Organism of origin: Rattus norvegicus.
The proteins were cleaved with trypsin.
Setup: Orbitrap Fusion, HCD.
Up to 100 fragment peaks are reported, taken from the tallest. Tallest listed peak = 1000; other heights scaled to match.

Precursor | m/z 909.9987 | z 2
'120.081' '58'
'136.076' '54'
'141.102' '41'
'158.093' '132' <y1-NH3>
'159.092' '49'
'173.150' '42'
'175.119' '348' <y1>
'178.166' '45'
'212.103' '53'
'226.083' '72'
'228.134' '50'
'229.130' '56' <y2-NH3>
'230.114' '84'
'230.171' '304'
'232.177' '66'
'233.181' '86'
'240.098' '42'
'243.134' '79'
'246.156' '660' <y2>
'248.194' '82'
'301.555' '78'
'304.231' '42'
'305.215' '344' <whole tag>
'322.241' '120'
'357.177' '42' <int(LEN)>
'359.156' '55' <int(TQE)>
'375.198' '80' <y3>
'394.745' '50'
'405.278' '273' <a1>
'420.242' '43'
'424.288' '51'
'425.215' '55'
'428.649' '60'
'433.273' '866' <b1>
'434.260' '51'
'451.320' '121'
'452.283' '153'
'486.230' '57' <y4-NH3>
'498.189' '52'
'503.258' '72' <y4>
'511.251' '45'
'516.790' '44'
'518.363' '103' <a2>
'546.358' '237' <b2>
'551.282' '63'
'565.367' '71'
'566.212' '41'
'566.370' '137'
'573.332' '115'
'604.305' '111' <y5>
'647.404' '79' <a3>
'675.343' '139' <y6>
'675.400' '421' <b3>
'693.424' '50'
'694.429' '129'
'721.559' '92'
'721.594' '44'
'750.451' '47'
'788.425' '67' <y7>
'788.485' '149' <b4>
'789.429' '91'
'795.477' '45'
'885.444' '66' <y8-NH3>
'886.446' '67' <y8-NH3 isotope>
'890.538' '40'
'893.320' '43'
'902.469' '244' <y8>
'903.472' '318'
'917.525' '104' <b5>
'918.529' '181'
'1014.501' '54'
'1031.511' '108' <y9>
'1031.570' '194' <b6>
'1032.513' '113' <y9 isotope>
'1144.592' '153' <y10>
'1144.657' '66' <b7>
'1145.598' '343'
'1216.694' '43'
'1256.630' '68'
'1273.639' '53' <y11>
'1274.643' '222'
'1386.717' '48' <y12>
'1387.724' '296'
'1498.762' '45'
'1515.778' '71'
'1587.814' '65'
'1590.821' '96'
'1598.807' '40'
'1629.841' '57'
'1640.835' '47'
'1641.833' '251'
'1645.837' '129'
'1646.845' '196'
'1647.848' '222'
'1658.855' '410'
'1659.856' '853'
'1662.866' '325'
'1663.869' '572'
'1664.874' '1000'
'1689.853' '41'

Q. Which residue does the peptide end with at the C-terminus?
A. Residue: arginine (R).

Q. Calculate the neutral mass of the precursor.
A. It is 1817.983 Da, since (m/z − 1.00728) × 2 gives that value.

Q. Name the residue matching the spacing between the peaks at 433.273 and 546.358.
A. The spacing of 113.085 matches leucine or isoleucine (L/I), whose residue mass is 113.084.

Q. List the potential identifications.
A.
- [+304.2071]-QLELENLATQEAR: confident, 99%

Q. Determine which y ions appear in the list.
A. y1, y2, y3, y4, y5, y6, y7, y8, y9, y10, y11 and y12.

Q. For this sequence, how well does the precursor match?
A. We calculate m/z 909.9977, so the error is +1.1 ppm.

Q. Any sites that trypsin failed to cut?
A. None were missed.